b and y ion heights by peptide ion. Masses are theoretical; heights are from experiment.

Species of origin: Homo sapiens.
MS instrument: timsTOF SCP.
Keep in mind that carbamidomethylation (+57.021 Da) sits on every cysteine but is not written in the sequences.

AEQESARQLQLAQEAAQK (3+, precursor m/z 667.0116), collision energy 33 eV
275.171 -- 6 "y2"
329.146 -- 42 "b3"
337.677 -- 93 "y6++"
346.208 -- 53 "y3"
386.683 -- 79 "b7++"
417.246 -- 80 "y4"
429.738 -- 100 "y8++"
450.712 -- 87 "b8++"
458.188 -- 72 "b4"
493.767 -- 84 "y9++"
507.254 -- 59 "b9++"
546.288 -- 93 "y5"
571.283 -- 85 "b10++"
616.257 -- 65 "b6"
627.826 -- 70 "b11++"
674.347 -- 54 "y6"
692.389 -- 52 "y12++"
727.373 -- 6 "b13++"
727.907 -- 48 "y13++"
745.384 -- 67 "y7"
771.423 -- 78 "y14++"
772.358 -- 35 "b7"
791.895 -- 96 "b14++"
827.413 -- 39 "b15++"
835.945 -- 96 "y15++"
858.468 -- 58 "y8"
899.974 -- 50 "y16++"
900.417 -- 44 "b8"
986.527 -- 61 "y9"
1013.501 -- 39 "b9"
1099.611 -- 34 "y10"
1141.560 -- 21 "b10"

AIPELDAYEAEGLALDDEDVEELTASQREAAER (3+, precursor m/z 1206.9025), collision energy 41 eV
430.223 -- 79 "y7++"
524.308 -- 82 "b5"
639.335 -- 100 "b6"
710.372 -- 39 "b7"
873.435 -- 39 "b8"
1002.478 -- 98 "b9"
1073.515 -- 35 "b10"
1088.504 -- 89 "y19++"
1124.022 -- 67 "y20++"
1209.075 -- 89 "y22++"
1259.579 -- 51 "b12"

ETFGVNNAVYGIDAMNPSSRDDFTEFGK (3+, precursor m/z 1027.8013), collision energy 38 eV
378.166 -- 29 "b3"
435.187 -- 63 "b4"
534.256 -- 76 "b5"
601.278 -- 62 "y10++"
648.299 -- 38 "b6"
693.320 -- 78 "y12++"
750.342 -- 65 "y13++"
762.342 -- 50 "b7"
833.379 -- 55 "b8"
851.380 -- 47 "y15++"
908.894 -- 68 "y16++"
932.447 -- 39 "b9"
993.947 -- 94 "y18++"
1075.478 -- 100 "y19++"
1095.510 -- 59 "b10"
1125.013 -- 52 "y20++"
1152.532 -- 41 "b11"
1160.531 -- 37 "y21++"
1217.553 -- 5 "y22++"
1265.616 -- 5 "b12"
1324.108 -- 53 "y24++"
1352.619 -- 6 "y25++"

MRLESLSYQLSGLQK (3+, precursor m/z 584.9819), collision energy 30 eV
445.277 -- 74 "y4"
532.309 -- 60 "y5"
568.819 -- 85 "y10++"
617.308 -- 71 "b5"
645.393 -- 61 "y6"
683.345 -- 55 "b12++"
730.392 -- 100 "b6"
773.452 -- 58 "y7"
817.424 -- 71 "b7"
1108.546 -- 54 "b9"

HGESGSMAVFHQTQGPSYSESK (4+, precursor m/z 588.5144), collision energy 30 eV
450.219 -- 90 "y4"
555.216 -- 80 "b6"
613.283 -- 43 "y5"
686.256 -- 89 "b7"
700.315 -- 76 "y6"
757.293 -- 83 "b8"
777.841 -- 100 "b15++"
797.368 -- 59 "y7"
854.389 -- 60 "y8"
1003.430 -- 85 "b10"

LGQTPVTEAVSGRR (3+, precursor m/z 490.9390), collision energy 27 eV
323.193 -- 56 "y6++"
400.219 -- 32 "b4"
536.299 -- 59 "y10++"
574.342 -- 77 "y5"
645.379 -- 48 "y6"
679.363 -- 100 "y13++"
1071.591 -- 40 "y10"

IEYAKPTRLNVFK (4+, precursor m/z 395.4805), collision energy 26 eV
294.181 -- 52 "y2"
388.742 -- 86 "y6++"
439.266 -- 79 "y7++"
487.793 -- 68 "y8++"
507.293 -- 54 "y4"
551.840 -- 100 "y9++"
587.359 -- 69 "y10++"
605.329 -- 31 "b5"
668.890 -- 48 "y11++"
776.478 -- 96 "y6"
959.531 -- 60 "b8"
974.578 -- 63 "y8"

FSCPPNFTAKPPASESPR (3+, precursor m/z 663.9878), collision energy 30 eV
395.138 -- 34 "b3"
420.714 -- 100 "y8++"
488.246 -- 24 "y4"
644.338 -- 97 "y12++"
743.368 -- 47 "y7"
749.886 -- 74 "y14++"
798.412 -- 84 "y15++"
840.421 -- 41 "y8"

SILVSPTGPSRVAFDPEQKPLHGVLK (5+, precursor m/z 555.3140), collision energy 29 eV
314.207 -- 51 "b3"
359.265 -- 51 "y3"
413.276 -- 10 "b4"
510.322 -- 65 "y9++"
553.346 -- 33 "y5"
574.843 -- 51 "y10++"
623.369 -- 100 "y11++"
680.883 -- 41 "y12++"
754.417 -- 42 "y13++"
763.482 -- 43 "y7"
891.577 -- 39 "y8"
1245.731 -- 16 "y11"

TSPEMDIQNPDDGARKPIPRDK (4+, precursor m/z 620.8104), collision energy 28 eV
569.346 -- 100 "y10++"
626.860 -- 86 "y11++"
661.250 -- 36 "b6"
732.900 -- 37 "y13++"
774.334 -- 78 "b7"
789.921 -- 77 "y14++"
814.354 -- 63 "b15++"
853.950 -- 51 "y15++"
902.392 -- 11 "b8"

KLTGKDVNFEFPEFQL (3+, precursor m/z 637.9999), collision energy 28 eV
260.160 -- 46 "y2"
407.229 -- 36 "y3"
633.324 -- 57 "y5"
640.338 -- 77 "b11++"
688.864 -- 100 "b12++"
753.385 -- 78 "b13++"
756.872 -- 16 "y12++"
826.920 -- 60 "b14++"